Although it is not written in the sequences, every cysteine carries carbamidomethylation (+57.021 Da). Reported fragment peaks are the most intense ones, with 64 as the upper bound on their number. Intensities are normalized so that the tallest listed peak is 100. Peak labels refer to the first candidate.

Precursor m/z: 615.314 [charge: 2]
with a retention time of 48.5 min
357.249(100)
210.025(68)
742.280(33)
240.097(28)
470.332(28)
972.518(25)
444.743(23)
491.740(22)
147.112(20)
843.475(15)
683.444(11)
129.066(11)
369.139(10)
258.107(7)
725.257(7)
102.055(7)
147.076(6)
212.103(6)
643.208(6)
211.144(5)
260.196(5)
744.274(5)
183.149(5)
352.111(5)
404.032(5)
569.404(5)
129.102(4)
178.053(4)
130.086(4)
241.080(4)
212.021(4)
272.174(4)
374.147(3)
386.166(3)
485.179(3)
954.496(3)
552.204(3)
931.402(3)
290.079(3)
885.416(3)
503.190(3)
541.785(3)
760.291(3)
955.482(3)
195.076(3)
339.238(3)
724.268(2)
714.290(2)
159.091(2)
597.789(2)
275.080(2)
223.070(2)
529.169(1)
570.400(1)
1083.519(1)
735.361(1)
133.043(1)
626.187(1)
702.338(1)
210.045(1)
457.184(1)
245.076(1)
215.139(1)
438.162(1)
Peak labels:
| m/z | ion |
|---|---|
| 147.112 | y1 |
| 260.196 | y2 |
| 357.249 | y3 |
| 470.332 | y4 |
| 569.404 | y5 |
| 683.444 | y6 |
| 843.475 | y7 |
| 972.518 | y8 |
| 258.107 | b2 |
| 760.291 | b6 |
| 1083.519 | b9 |
| 129.102 | y1-H2O |
| 130.086 | y1-NH3 |
| 339.238 | y3-H2O |
| 954.496 | y8-H2O |
| 955.482 | y8-NH3 |
| 541.785 | y9-H2O(2+) |
| 240.097 | b2-H2O |
| 241.080 | b2-NH3 |
| 369.139 | b3-H2O |
| 529.169 | b4-H2O |
| 643.208 | b5-H2O |
| 742.280 | b6-H2O |
| 102.055 | a1 |
| 183.149 | internal-LP-CO |
| 211.144 | internal-LP |
| 275.080 | internal-CN |
| 290.079 | internal-EC |
| 374.147 | internal-CNV |
| 503.190 | internal-ECNV |
| 133.043 | immonium C(cam) |
Peptide call: EQECNVLPLK
Assignment confidence: secure, 99%
Formula: C52H88N14O18S | Matched intensity: 63% | Cleavages seen: 8 of 9 | Measured neutral mass: 1228.613 Da

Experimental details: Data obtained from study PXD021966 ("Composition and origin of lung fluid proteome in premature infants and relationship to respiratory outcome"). The sample was taken from Homo sapiens. Global proteomics of tracheal aspirate and plasma from intubated extremely premature infants with lung injury, to find the composition and origin of lung fluid proteins and candidate biomarkers of later respiratory outcome. This deposit contains tracheal aspirate and plasma runs from different infants. Recorded for this sample: material: tracheal aspirate; clinical group: intubated premature infant with lung injury. enzyme=trypsin. These are HCD spectra acquired on Q Exactive.